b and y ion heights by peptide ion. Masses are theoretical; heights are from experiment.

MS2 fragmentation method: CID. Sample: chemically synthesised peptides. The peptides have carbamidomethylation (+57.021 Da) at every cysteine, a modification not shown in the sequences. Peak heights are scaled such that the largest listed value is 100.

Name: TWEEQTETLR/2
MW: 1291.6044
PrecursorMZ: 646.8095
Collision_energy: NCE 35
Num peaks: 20
288.134 40 b2
288.203 40 y2
374.203 1 y6^2
389.251 12 y3
417.177 16 b3
438.725 1 y7^2
503.246 3 y8^2
518.293 12 y4
546.219 10 b4
596.286 9 y9^2
619.341 22 y5
674.278 8 b5
747.400 18 y6
775.326 7 b6
876.442 36 y7
904.368 8 b7
1005.416 100 b8
1005.485 100 y8
1118.500 5 b9
1191.564 1 y9

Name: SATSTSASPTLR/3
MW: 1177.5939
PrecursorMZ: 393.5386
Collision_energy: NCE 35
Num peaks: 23
159.076 24 b2
175.119 3 y1
195.129 1 y3^2
243.655 23 y4^2
260.124 7 b3
287.171 15 y5^2
288.203 5 y2
322.690 10 y6^2
347.156 100 b4
366.206 5 y7^2
389.251 4 y3
416.730 2 y8^2
448.204 3 b5
460.246 6 y9^2
486.303 54 y4
510.770 40 y10^2
535.236 9 b6
546.288 1 y11^2
573.336 12 y5
606.273 13 b7
644.373 2 y6
693.305 5 b8
731.405 1 y7

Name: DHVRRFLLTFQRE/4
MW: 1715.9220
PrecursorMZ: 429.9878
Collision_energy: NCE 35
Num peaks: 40
127.050 1 b2^2
148.060 5 y1
170.092 1 b4^3
216.614 3 y3^2
222.126 1 b5^3
253.093 1 b2
271.149 1 b6^3
290.148 13 y4^2
304.162 14 y2
308.844 3 b7^3
340.672 10 y5^2
346.538 22 b8^3
352.162 2 b3
380.221 29 b9^3
397.214 30 y6^2
406.220 4 b6^2
429.244 1 b10^3
432.220 3 y3
453.756 1 y7^2
462.762 9 b7^2
471.930 6 b11^3
488.953 3 y11^3
508.263 1 b4
519.304 57 b8^2
523.964 14 b12^3
527.290 2 y8^2
534.639 2 y12^3
569.828 100 b9^2
579.289 31 y4
605.341 1 y9^2
643.362 11 b10^2
664.364 1 b5
680.336 5 y5
683.391 1 y10^2
707.391 1 b11^2
785.442 1 b12^2
793.420 1 y6
811.432 1 b6
1037.600 1 b8
1053.573 1 y8

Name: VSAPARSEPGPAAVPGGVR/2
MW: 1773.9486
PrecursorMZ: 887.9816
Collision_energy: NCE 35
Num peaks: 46
258.145 1 b3
274.187 1 y2
331.209 1 y3
355.198 1 b4
388.230 1 y4
412.243 1 y9^2
426.235 1 b5
448.235 1 b9^2
485.283 17 y5
489.280 1 y11^2
525.272 1 b11^2
553.801 1 y12^2
560.791 1 b12^2
582.336 6 b6
584.352 4 y6
596.309 1 b13^2
597.317 1 y13^2
655.389 4 y7
669.368 3 b7
675.368 2 y14^2
694.370 1 b15^2
710.886 1 y15^2
722.881 1 b16^2
726.426 1 y8
751.392 1 b17^2
759.413 7 y16^2
794.931 5 y17^2
798.410 50 b8
823.478 7 y9
838.447 2 y18^2
880.500 3 y10
895.463 1 b9
952.485 3 b10
977.553 100 y11
1049.537 1 b11
1106.595 6 y12
1120.575 3 b12
1191.612 7 b13
1193.627 19 y13
1290.680 29 b14
1349.728 1 y14
1387.733 1 b15
1444.754 1 b16
1501.776 2 b17
1588.855 1 y17
1600.844 8 b18

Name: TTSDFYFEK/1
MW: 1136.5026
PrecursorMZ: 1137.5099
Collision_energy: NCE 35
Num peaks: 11
405.162 4 b4
423.224 41 y3
552.230 6 b5
586.287 43 y4
715.293 11 b6
733.356 100 y5
848.383 17 y6
862.362 13 b7
935.415 34 y7
991.404 15 b8
1036.462 6 y8

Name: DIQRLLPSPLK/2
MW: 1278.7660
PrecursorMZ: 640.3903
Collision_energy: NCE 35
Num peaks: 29
229.118 3 b2
260.197 2 y2
271.171 1 y5^2
313.685 1 b5^2
327.713 1 y6^2
357.177 30 b3
357.250 30 y3
370.227 2 b6^2
384.255 1 y7^2
418.753 2 b7^2
444.282 6 y4
462.269 2 b8^2
462.305 2 y8^2
513.278 9 b4
526.335 8 y9^2
541.334 51 y5
567.338 3 b10^2
582.877 65 y10^2
626.362 16 b5
654.419 7 y6
739.446 100 b6
767.503 5 y7
836.499 6 b7
923.531 53 b8
923.604 53 y8
1020.584 1 b9
1051.662 3 y9
1133.668 32 b10
1164.746 1 y10

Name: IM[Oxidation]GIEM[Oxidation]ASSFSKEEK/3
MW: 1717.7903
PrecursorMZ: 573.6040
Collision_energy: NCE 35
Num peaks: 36
203.103 1 y3^2
261.127 4 b2
267.150 1 y4^2
276.155 4 y2
310.666 1 y5^2
318.148 1 b3
384.200 1 y6^2
405.198 1 y3
427.716 1 y7^2
431.232 2 b4
471.232 2 y8^2
506.751 1 y9^2
533.293 1 y4
560.275 2 b5
580.269 1 y10^2
620.325 2 y5
644.790 9 y11^2
657.807 1 b12^2
701.332 3 y12^2
707.310 2 b6
722.328 10 b13^2
729.843 100 y13^2
767.393 2 y6
778.347 2 b7
786.850 1 b14^2
803.360 28 y14^2
854.425 3 y7
865.379 1 b8
941.457 1 y8
952.411 1 b9
1012.495 1 y9
1099.480 1 b10
1159.530 1 y10
1186.512 1 b11
1288.573 1 y11
1314.607 1 b12

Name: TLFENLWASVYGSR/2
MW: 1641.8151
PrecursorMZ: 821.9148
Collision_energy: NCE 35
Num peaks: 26
262.151 3 y2
319.172 28 y3
362.207 9 b3
370.190 6 y7^2
463.230 16 y8^2
482.236 68 y4
491.250 18 b4
581.304 42 y5
605.293 10 b5
641.315 29 y11^2
668.336 83 y6
714.849 87 y12^2
718.377 25 b6
739.373 100 y7
904.456 18 b7
925.453 97 y8
975.493 43 b8
1038.537 31 y9
1062.526 11 b9
1152.580 34 y10
1161.594 15 b10
1281.622 20 y11
1324.657 21 b11
1381.679 26 b12
1428.691 15 y12
1468.711 18 b13

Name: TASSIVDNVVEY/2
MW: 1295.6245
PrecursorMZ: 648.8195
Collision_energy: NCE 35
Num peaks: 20
182.081 2 y1
260.124 1 b3
311.124 24 y2
347.156 1 b4
410.192 14 y3
460.240 11 b5
509.261 10 y4
559.309 31 b6
623.304 7 y5
674.336 8 b7
738.330 38 y6
788.378 7 b8
837.399 21 y7
887.447 28 b9
950.483 6 y8
986.515 83 b10
1037.515 2 y9
1115.558 100 b11
1124.547 1 y10
1195.584 1 y11